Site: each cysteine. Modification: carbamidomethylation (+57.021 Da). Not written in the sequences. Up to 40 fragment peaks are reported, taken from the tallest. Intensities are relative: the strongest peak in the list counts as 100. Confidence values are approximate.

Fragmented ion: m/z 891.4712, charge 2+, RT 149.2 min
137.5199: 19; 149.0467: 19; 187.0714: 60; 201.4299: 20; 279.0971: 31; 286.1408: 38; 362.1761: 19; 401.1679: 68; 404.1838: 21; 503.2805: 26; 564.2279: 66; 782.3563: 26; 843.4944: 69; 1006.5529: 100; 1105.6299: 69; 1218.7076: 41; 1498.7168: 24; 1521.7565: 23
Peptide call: DAVDYIVYGAVIQEVK, probability 99%
Formula: C82H128N18O26
Theoretical neutral mass: 1780.9247 Da
Mass error: +1.8 ppm
Bond coverage: 8 of 15
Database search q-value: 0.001
Order not shown by the fragments: D1-A2, G9-I12, Q13-K16
Peak assignments: 187.0714 b2+; 279.0971 internal DY; 286.1408 b3+; 401.1679 b4+; 503.2805 y4+; 564.2279 b5+; 843.4944 y8+; 1006.5529 y9+; 1105.6299 y10+; 1218.7076 y11+

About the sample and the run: Material from Danio rerio was analysed. Experimental condition: material: gut; genotype: wild type. Protease for the digest: trypsin. Acquisition details: instrument Orbitrap Exploris 480, fragmentation HCD.